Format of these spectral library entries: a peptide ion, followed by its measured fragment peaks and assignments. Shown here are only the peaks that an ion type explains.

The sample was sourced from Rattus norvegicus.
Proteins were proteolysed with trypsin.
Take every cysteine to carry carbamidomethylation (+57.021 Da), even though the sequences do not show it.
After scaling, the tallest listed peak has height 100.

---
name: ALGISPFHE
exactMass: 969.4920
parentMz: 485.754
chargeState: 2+
moz: [102.055, 110.071, 120.081, 143.117, 157.097, 157.133, 171.112, 173.128, 185.091, 185.128, 201.123, 240.133, 242.149, 258.144, 267.108, 285.118, 285.133, 382.186, 432.186, 441.223, 469.217, 529.239, 616.271, 786.375]
I: [2, 100, 25, 15, 4, 65, 4, 3, 8, 20, 4, 2, 12, 4, 5, 43, 5, 4, 7, 3, 4, 14, 9, 8]
assignment: ["immonium E", "immonium H", "immonium F", "int LG-CO", "int SP-CO", "a2", "int LG", "int IS-CO", "int SP", "b2", "int IS", "int GIS-H2O", "b3", "int GIS", "y2-H2O", "y2", "int FH", "int PFH", "y3", "y8-H2O++", "int SPFH", "y4", "y5", "y7"]
Est. probability: 99%